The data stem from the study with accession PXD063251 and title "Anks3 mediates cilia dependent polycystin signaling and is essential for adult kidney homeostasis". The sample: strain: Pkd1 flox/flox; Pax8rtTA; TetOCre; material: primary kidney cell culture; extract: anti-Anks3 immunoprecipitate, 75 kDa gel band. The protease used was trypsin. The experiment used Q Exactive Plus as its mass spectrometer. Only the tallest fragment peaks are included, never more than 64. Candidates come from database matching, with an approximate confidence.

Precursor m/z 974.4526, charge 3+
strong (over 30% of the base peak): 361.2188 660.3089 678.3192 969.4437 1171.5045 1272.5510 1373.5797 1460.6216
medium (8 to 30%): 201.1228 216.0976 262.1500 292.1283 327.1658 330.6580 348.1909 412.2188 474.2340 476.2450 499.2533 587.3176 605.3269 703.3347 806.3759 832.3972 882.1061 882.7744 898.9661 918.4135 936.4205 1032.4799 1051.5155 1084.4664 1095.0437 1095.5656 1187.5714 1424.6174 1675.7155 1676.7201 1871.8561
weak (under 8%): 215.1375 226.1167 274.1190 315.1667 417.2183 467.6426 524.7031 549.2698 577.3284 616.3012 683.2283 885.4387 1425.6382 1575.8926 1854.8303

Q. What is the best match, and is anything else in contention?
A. SIFSGIGSTAEPVSQSTTSDYQW(ox)DVSR 0.90

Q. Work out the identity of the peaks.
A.
y5-H2O	660.3089
y9	1171.5045
y10	1272.5510
y7	969.4437
y3	361.2188
y5	678.3192
y12	1460.6216
y4	476.2450
y5-H2O^2	330.6580
b2	201.1228
y6	806.3759
y2	262.1500
y8	1084.4664
y14 isotope	1676.7201
b5-H2O	474.2340
int. PVSQ	412.2188
int. SQ	216.0976
y14	1675.7155
int. YQ	292.1283
y16^2	936.4205
b3	348.1909
b6	605.3269
b6-H2O	587.3176
int. PVSQS	499.2533
int. VSQ	315.1667
a6	577.3284